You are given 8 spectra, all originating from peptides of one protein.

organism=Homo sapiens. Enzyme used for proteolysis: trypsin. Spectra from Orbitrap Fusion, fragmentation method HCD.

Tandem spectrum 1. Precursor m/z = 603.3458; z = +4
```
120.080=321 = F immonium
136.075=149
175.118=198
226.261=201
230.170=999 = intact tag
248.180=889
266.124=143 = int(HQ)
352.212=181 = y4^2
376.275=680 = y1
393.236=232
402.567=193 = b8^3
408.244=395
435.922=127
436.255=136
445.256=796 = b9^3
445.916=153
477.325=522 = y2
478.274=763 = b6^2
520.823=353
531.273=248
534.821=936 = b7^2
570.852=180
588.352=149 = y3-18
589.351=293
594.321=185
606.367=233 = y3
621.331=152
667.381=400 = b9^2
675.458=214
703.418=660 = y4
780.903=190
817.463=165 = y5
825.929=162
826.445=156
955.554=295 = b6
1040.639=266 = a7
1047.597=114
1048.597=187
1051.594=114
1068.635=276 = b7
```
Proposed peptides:
#1 [TMT6plex]-RVENLNIHQIFNPETK[TMT6plex]	0.99

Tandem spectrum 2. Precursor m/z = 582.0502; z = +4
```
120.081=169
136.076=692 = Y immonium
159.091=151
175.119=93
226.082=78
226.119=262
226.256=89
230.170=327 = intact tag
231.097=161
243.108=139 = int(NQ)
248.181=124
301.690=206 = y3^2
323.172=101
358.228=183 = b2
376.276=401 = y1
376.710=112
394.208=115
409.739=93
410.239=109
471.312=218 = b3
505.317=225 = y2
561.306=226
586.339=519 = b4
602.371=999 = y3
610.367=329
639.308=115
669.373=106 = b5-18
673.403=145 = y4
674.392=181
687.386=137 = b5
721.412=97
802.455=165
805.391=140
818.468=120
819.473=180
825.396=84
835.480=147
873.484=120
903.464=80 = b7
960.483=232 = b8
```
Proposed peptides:
#1 [TMT6plex]-GALDTTDGYMGVNQAPEK[TMT6plex]	0.99

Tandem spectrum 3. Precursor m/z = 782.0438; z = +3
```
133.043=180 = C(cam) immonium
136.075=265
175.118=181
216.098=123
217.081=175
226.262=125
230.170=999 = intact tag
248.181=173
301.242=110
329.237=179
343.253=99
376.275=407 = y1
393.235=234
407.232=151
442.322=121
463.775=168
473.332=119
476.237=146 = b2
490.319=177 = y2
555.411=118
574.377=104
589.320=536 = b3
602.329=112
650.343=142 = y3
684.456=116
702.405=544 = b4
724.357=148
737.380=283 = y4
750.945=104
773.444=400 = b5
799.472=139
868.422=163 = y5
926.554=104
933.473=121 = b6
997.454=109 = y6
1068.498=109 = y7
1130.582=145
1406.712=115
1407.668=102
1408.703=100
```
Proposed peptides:
#1 [TMT6plex]-DMLIAC[Carbamidomethyl]NQTAEMSC[Carbamidomethyl]NK[TMT6plex]	0.99

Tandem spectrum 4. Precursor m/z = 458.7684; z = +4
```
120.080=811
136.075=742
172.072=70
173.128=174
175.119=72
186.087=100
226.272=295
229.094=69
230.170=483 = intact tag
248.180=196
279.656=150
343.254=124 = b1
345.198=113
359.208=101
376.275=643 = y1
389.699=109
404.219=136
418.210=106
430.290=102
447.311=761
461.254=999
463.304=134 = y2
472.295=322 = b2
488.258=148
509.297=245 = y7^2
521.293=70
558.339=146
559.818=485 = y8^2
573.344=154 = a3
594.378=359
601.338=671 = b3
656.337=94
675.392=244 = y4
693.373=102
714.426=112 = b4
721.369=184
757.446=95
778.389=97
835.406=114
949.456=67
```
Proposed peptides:
#1 [TMT6plex]-LEEITVSRPDSK[TMT6plex]	0.99

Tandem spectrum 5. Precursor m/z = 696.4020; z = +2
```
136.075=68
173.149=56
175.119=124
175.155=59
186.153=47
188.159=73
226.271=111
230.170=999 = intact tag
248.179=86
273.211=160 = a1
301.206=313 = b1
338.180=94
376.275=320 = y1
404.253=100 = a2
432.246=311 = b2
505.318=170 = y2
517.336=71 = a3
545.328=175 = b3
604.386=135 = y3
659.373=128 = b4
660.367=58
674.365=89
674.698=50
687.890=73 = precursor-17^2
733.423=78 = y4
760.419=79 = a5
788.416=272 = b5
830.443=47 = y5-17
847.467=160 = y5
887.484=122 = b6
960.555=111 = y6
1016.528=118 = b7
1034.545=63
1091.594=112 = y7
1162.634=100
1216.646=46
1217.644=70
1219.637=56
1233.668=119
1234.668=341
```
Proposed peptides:
#1 [TMT6plex]-AMLNEVEK[TMT6plex]	0.99

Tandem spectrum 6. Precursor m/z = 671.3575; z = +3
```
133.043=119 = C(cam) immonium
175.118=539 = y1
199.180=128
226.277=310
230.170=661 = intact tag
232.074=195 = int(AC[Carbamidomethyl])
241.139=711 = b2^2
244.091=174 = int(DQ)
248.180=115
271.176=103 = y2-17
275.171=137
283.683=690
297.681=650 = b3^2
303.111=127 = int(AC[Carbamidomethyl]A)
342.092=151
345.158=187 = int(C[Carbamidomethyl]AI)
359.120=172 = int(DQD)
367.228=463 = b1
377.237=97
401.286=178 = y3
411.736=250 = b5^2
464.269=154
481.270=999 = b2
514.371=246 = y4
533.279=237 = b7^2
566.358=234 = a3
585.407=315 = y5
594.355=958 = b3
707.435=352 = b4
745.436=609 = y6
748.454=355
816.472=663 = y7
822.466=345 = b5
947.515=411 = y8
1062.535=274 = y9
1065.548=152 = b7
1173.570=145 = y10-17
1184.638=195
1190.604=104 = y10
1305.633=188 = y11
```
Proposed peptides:
#1 [TMT6plex]-HNLIDQDMAC[Carbamidomethyl]AILIR	0.99

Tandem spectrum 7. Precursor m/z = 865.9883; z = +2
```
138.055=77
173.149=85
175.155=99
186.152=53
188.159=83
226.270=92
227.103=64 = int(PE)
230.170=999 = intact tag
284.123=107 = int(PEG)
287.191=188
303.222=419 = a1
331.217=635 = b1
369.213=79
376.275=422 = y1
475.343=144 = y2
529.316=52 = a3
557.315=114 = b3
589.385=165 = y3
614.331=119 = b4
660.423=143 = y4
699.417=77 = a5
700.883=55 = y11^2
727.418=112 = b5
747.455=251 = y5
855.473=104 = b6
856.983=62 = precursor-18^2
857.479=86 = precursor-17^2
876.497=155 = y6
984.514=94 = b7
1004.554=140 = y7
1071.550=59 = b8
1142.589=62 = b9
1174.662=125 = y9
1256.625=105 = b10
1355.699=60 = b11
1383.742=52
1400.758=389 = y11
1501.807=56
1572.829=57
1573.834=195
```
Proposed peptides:
#1 [TMT6plex]-TPEGLQESANVK[TMT6plex]	0.99

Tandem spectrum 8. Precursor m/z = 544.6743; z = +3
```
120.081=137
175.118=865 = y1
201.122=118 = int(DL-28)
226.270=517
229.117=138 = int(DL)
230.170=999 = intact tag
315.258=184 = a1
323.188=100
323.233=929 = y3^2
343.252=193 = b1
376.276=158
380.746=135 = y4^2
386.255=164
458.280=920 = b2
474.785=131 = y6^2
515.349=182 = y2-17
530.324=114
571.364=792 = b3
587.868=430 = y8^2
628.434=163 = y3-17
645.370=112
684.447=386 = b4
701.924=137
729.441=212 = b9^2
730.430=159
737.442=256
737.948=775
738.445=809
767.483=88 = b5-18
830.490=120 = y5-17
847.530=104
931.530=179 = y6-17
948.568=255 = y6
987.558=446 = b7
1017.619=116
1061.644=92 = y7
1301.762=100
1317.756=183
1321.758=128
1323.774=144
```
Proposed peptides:
#1 [TMT6plex]-LDLITSDLK[TMT6plex]R	0.99

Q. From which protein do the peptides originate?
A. Microtubule-actin cross-linking factor 1, isoforms 1/2/3/4/5 (MACF1, Q9UPN3).